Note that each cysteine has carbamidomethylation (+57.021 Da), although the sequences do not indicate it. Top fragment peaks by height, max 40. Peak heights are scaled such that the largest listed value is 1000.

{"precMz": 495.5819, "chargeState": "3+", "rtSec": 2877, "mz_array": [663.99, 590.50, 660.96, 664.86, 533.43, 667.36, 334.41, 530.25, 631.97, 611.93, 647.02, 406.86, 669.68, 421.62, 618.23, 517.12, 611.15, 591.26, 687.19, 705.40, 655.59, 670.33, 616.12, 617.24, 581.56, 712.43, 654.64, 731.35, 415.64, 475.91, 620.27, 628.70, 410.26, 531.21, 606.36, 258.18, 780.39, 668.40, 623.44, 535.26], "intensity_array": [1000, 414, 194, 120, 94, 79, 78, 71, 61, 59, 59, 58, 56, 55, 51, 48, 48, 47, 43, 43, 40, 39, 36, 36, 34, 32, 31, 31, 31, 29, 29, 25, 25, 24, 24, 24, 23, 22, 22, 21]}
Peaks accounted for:
530.25: y4
667.36: y5
780.39: y6
475.91: y8^2
533.43: y9^2
590.50: y10^2
663.99: y11^2
535.26: b5
517.12: b5-H2O
660.96: b12-H2O^2
531.21: y4 isotope
668.40: y5 isotope
Top hit: GTM(ox)NDVALHHFVK 99%
PTMs: oxidation on M3
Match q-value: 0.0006

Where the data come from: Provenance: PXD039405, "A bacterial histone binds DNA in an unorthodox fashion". Proteins were digested with trypsin. MS/MS fragmentation: CID. Fragment m/z values are accurate only to about 0.5.